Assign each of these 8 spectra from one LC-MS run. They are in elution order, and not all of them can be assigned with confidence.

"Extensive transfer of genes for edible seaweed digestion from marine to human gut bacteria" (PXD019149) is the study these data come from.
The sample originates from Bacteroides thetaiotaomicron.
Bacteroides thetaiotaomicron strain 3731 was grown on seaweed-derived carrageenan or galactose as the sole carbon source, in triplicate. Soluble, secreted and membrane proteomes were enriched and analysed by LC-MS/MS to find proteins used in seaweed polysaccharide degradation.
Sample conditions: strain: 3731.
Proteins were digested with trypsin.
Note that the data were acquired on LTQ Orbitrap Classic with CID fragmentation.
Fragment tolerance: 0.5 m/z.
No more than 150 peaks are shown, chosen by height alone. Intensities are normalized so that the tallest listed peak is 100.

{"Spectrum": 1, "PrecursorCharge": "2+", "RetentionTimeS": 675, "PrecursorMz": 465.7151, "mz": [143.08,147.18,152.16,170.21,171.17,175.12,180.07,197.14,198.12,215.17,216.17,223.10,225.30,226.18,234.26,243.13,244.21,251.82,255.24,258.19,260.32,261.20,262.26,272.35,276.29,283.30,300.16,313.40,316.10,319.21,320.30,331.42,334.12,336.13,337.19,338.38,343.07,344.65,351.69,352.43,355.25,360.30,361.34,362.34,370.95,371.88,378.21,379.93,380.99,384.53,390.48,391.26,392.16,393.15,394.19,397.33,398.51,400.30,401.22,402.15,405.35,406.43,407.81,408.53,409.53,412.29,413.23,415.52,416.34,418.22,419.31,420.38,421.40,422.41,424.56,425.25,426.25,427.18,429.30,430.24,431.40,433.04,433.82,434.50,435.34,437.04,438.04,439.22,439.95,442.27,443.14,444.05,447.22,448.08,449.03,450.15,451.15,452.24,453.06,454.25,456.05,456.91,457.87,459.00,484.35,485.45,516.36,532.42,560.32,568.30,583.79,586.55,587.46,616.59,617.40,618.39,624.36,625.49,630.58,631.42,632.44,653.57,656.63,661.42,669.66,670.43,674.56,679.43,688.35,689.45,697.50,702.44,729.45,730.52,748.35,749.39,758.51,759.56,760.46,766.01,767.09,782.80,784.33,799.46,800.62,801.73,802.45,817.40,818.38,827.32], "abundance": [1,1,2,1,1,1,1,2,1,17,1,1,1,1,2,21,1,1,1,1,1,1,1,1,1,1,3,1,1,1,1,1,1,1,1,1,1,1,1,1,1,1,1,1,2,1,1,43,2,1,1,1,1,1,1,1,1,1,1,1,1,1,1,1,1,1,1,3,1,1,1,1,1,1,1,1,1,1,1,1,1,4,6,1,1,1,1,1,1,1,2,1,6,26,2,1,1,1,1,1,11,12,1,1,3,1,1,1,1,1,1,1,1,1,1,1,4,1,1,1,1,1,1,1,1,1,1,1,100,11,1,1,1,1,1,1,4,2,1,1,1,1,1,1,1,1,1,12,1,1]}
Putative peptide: LEGM(+15.99)SYSK (99%)
Molecular formula: C39H63N9O15S
Calculated mass: 929.4164 Da
Backbone bonds with an ion: 4 of 7
Protein's organism: Bacteroides thetaiotaomicron
Observed mass: 929.416 Da
Peaks accounted for: 215.17 a_2, 243.13 b_2, 300.16 b_3, 447.22 b_4, 456.91 precursor-18^2, 484.35 y_4, 485.45 y_4 13C, 688.35 y_6, 689.45 y_6 13C, 817.40 y_7, 818.38 y_7 13C

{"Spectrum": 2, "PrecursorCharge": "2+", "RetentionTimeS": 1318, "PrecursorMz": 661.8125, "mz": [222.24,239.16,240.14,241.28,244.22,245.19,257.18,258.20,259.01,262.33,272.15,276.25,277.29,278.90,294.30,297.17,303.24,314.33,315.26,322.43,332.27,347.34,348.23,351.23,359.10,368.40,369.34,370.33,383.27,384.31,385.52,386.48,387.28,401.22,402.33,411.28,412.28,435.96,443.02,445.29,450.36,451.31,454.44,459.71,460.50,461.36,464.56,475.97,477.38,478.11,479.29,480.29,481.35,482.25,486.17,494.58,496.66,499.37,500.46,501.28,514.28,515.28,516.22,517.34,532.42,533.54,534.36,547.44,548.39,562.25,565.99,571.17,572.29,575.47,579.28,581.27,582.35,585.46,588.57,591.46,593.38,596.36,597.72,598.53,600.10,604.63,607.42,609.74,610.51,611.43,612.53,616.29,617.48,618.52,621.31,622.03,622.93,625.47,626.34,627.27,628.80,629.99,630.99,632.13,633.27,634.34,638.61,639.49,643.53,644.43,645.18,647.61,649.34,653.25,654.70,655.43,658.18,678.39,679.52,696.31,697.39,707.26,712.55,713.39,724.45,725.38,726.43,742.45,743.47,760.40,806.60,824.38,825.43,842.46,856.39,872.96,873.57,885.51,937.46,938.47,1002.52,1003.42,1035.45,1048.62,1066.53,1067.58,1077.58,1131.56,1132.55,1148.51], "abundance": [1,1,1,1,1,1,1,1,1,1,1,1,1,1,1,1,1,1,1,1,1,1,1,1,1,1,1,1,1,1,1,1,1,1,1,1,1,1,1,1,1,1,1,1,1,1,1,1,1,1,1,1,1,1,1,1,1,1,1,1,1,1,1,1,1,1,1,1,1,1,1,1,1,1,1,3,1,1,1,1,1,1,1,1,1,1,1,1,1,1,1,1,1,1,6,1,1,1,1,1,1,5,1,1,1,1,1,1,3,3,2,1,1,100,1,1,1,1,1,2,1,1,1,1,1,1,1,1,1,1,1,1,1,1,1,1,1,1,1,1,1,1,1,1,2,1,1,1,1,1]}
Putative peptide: QKELQDMM(+15.99)QR (50%); or QKELQDM(+15.99)MQR (45%)
Too few site-determining ions to place the modification firmly.
Protein's organism: Bacteroides thetaiotaomicron
Observed mass: 1321.610 Da
Peaks accounted for, taking the likeliest candidate: 581.27 y_4, 582.35 y_4 13C, 653.25 precursor-18^2

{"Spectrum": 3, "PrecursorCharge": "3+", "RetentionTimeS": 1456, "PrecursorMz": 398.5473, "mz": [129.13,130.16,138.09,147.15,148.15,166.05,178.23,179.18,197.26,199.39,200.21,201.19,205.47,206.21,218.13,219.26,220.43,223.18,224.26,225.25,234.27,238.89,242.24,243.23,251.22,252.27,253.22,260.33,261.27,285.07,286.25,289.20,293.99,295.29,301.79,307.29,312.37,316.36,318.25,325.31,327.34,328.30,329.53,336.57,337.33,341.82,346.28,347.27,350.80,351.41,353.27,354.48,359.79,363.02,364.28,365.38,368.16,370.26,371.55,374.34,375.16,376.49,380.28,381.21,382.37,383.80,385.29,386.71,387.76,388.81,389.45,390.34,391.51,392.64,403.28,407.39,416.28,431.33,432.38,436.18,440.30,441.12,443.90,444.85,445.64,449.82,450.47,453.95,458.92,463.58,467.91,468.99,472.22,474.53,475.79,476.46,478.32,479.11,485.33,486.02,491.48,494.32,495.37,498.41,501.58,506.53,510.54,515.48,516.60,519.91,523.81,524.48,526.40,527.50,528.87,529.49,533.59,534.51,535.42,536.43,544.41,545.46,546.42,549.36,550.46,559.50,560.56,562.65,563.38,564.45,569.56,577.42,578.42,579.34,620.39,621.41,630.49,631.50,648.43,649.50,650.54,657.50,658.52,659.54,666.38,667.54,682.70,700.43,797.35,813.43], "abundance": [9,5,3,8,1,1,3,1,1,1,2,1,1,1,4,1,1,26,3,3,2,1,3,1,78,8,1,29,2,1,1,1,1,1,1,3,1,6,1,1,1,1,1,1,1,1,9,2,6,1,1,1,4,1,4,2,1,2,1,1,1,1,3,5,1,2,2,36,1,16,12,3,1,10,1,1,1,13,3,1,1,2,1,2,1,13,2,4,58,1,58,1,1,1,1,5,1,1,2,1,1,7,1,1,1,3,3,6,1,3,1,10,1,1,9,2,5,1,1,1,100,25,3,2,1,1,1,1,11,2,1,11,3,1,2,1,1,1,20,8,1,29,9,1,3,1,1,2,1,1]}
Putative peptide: HSGVIHSSELK (99%)
Molecular formula: C51H84N16O17
Calculated mass: 1192.6200 Da
Backbone bonds with an ion: 9 of 10
Observed mass: 1192.620 Da
Peaks accounted for: 129.13 y_1-18, 147.15 y_1, 242.24 y_2-18, 260.33 y_2, 316.36 b_6^2, 359.79 b_7^2, 381.21 b_4, 382.37 b_4 13C, 389.45 y_3, 390.34 y_3 13C, 392.64 precursor-18^3, 458.92 b_9-18^2, 467.91 b_9^2, 485.33 y_9^2, 494.32 b_5, 495.37 b_5 13C, 524.48 b_10^2, 528.87 y_10^2, 563.38 y_5, 564.45 y_5 13C

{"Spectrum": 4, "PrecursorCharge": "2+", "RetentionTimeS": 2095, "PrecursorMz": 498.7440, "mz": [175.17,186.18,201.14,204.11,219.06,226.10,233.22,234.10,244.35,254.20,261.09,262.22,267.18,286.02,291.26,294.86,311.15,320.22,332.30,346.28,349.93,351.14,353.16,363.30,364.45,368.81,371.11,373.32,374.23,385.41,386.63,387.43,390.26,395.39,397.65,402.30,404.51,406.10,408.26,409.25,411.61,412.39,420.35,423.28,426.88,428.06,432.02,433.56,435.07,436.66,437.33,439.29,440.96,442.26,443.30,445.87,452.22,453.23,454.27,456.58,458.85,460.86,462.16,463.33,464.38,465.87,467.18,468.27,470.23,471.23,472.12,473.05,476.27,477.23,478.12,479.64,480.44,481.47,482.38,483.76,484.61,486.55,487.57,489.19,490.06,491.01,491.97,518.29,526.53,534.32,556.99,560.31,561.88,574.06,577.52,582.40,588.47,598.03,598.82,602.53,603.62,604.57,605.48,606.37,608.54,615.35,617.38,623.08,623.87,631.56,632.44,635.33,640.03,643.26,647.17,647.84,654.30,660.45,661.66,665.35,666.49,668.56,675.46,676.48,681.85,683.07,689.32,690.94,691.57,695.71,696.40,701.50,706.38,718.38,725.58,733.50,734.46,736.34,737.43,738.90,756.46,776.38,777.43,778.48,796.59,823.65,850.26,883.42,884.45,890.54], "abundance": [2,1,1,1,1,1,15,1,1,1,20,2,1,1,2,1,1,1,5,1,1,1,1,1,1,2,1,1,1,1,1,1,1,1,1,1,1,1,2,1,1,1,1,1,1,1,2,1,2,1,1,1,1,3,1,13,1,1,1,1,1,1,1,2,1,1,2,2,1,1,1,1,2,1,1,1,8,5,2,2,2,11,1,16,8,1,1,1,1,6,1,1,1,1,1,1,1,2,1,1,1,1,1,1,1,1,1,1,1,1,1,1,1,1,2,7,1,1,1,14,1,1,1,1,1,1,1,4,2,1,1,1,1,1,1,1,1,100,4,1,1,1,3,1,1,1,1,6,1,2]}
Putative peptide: IFAMNESGK (99%)
Molecular formula: C43H69N11O14S
Calculated mass: 995.4746 Da
Backbone bonds with an ion: 4 of 8
Protein's organism: Bacteroides thetaiotaomicron
Observed mass: 995.473 Da
Peaks accounted for: 233.22 a_2, 261.09 b_2, 332.30 b_3, 442.26 y_8^2, 463.33 b_4, 464.38 b_4 13C, 534.32 y_5, 665.35 y_6, 666.49 y_6 13C, 736.34 y_7, 737.43 y_7 13C, 883.42 y_8, 884.45 y_8 13C

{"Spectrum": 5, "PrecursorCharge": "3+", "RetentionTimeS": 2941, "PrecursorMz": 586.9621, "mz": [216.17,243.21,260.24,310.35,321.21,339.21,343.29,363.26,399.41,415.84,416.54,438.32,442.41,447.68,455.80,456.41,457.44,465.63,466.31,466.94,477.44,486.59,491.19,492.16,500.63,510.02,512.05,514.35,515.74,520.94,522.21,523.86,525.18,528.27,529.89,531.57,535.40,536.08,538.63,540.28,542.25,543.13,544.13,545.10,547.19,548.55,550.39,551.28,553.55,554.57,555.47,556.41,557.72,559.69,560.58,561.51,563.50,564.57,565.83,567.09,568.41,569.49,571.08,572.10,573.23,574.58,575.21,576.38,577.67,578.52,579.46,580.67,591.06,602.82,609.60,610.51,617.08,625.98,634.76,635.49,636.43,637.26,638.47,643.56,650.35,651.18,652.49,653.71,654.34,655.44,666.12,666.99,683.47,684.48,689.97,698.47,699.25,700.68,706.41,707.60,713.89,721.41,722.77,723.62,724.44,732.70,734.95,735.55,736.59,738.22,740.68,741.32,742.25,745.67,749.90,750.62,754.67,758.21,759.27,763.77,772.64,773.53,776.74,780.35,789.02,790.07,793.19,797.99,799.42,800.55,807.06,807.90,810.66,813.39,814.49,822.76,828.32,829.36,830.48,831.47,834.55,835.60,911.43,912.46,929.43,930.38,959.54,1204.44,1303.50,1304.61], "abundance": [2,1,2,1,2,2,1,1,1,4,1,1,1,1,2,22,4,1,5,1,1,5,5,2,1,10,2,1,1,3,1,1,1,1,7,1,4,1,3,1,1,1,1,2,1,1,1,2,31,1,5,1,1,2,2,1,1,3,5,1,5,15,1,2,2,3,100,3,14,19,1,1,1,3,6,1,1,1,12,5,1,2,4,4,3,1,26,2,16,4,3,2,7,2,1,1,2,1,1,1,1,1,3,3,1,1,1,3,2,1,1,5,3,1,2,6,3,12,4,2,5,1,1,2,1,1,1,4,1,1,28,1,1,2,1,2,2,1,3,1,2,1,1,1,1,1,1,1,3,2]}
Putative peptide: SQFQYSSTM(+15.99)QVPVLK (99%)
Molecular formula: C78H123N19O25S
Calculated mass: 1757.8658 Da
Backbone bonds with an ion: 10 of 14
Protein's organism: Bacteroides thetaiotaomicron
Observed mass: 1757.864 Da
Peaks accounted for: 415.84 y_7^2, 456.41 y_4, 457.44 y_4 13C, 466.31 y_8^2, 491.19 b_4, 510.02 y_9^2, 553.55 y_10^2, 555.47 y_5, 556.41 y_5 13C, 602.82 b_10^2, 634.76 y_11^2, 652.49 b_11^2, 654.34 b_5, 655.44 b_5 13C, 683.47 y_6, 684.48 y_6 13C, 741.32 b_6, 742.25 b_6 13C, 772.64 y_13^2, 797.99 b_14-18^2, 807.06 b_14^2, 830.48 y_7, 831.47 y_7 13C, 1303.50 b_11, 1304.61 b_11 13C

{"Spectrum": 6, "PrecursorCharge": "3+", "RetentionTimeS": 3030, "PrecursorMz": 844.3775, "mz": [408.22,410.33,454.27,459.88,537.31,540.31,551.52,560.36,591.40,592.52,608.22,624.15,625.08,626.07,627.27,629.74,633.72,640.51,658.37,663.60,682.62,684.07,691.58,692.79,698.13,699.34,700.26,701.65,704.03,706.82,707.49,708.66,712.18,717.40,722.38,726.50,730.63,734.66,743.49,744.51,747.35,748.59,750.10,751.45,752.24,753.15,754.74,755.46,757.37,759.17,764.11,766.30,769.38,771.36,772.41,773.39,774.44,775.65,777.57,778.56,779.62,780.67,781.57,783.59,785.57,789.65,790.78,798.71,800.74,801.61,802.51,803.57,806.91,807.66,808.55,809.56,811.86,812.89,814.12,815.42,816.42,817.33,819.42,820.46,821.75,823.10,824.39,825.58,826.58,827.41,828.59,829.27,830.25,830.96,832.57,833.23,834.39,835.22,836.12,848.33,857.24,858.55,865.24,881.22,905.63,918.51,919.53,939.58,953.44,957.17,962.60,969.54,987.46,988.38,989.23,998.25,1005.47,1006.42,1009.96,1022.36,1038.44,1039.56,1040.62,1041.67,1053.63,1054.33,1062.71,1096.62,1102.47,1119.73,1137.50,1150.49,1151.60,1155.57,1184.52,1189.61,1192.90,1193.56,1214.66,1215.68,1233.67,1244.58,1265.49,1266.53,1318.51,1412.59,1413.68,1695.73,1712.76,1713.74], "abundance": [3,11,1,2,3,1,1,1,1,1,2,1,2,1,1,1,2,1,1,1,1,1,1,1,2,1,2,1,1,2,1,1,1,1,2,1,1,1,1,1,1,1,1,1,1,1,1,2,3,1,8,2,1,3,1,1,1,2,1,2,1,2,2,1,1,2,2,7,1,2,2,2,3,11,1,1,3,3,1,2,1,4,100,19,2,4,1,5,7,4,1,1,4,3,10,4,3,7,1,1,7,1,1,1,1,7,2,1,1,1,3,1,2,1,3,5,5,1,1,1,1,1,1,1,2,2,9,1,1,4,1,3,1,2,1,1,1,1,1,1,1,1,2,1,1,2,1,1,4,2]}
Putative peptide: ATAYHNLSEYDFNSVPNAENM(+15.99)K (99%)
Molecular formula: C109H159N29O39S
Calculated mass: 2530.1071 Da
Backbone bonds with an ion: 10 of 21
Protein's organism: Bacteroides thetaiotaomicron
Observed mass: 2530.111 Da
Peaks accounted for: 408.22 y_3, 410.33 y_7^2, 537.31 y_4, 608.22 y_5, 706.82 b_12^2, 771.36 b_7, 772.41 b_7 13C, 807.66 b_14^2, 819.42 y_7, 820.46 y_7 13C, 918.51 y_8, 919.53 y_8 13C, 962.60 b_17^2, 1005.47 y_9, 1006.42 y_9 13C, 1062.71 b_19^2, 1150.49 b_10, 1151.60 b_10 13C, 1265.49 b_11, 1412.59 b_12, 1413.68 b_12 13C, 1712.76 b_15, 1713.74 b_15 13C

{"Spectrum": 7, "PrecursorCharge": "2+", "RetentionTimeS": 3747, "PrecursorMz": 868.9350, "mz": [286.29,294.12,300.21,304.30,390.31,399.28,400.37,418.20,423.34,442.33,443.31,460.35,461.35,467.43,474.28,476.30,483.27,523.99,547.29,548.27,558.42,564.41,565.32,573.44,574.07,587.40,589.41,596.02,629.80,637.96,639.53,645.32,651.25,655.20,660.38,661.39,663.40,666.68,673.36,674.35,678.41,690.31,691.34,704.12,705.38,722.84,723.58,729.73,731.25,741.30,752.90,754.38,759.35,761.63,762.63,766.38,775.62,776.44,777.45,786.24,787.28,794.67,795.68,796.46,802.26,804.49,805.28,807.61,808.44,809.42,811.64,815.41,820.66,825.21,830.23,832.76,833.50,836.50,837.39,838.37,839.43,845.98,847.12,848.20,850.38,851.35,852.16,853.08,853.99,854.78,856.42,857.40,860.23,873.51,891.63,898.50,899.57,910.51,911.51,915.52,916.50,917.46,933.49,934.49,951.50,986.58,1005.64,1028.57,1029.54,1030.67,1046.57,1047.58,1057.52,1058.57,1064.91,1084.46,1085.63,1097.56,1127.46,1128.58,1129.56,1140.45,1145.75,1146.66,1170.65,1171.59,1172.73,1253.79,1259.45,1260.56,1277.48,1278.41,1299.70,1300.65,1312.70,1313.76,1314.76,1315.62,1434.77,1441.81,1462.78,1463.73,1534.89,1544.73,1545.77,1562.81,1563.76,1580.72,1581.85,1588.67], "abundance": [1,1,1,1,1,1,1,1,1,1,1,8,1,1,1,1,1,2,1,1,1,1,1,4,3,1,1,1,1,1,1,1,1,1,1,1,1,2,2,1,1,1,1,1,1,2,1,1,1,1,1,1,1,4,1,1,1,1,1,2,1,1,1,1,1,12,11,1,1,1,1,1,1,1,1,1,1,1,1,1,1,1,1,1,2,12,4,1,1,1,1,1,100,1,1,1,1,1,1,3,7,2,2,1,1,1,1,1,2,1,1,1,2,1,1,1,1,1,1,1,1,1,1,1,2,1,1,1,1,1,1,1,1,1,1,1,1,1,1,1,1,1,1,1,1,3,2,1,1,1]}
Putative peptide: EYLGEVLPNFDRER (99%)
Molecular formula: C77H117N21O25
Calculated mass: 1735.8529 Da
Backbone bonds with an ion: 5 of 13
Observed mass: 1735.855 Da
Peaks accounted for: 460.35 y_3, 461.35 y_3 13C, 573.44 y_9^2, 722.84 y_12^2, 804.49 b_7, 860.23 precursor-18^2, 915.52 y_7-18, 916.50 y_7-17, 917.46 y_7-17 13C, 933.49 y_7, 934.49 y_7 13C, 1029.54 y_8-17, 1030.67 y_8-17 13C, 1562.81 b_13, 1563.76 b_13 13C

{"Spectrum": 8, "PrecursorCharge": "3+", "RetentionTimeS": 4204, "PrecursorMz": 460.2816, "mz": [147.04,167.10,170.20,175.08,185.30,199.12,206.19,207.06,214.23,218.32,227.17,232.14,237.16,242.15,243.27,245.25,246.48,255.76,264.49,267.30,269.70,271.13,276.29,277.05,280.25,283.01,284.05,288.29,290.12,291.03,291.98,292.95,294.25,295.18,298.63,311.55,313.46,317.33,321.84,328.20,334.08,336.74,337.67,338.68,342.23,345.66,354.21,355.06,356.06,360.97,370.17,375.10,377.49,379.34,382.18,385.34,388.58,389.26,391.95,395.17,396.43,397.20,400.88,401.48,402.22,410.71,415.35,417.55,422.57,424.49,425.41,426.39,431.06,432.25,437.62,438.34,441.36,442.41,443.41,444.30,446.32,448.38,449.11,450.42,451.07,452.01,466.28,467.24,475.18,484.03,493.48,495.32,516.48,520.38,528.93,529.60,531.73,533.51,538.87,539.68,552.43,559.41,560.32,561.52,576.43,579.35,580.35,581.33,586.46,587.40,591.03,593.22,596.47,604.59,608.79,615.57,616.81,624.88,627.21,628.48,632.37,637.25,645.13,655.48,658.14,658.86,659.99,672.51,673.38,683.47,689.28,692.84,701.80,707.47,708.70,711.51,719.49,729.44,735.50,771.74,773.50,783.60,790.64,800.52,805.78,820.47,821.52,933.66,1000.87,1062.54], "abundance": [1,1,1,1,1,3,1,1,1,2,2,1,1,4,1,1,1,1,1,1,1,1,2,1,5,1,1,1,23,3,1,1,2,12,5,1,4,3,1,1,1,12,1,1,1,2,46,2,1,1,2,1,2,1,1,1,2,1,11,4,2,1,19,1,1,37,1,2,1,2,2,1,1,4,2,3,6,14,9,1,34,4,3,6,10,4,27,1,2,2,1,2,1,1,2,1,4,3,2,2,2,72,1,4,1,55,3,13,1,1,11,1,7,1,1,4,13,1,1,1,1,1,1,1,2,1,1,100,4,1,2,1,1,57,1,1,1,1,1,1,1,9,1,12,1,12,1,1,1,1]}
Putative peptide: TPPVAIQLLEVAK (99%)
Molecular formula: C64H111N15O18
Calculated mass: 1377.8232 Da
Backbone bonds with an ion: 10 of 12
Protein's organism: Bacteroides thetaiotaomicron
Observed mass: 1377.823 Da
Peaks accounted for: 199.12 b_2, 280.25 y_5^2, 290.12 b_6^2, 317.33 y_3, 336.74 y_6^2, 354.21 b_7^2, 391.95 y_7-18^2, 395.17 b_4, 400.88 y_7^2, 410.71 b_8^2, 438.34 a_5, 446.32 y_4, 466.28 b_5, 467.24 b_5 13C, 533.51 y_10-18^2, 559.41 y_5, 560.32 y_5 13C, 579.35 b_6, 580.35 b_6 13C, 581.33 b_11^2, 591.03 y_11^2, 616.81 b_12^2, 672.51 y_6, 673.38 y_6 13C, 707.47 b_7, 783.60 y_7-17, 800.52 y_7, 820.47 b_8, 821.52 b_8 13C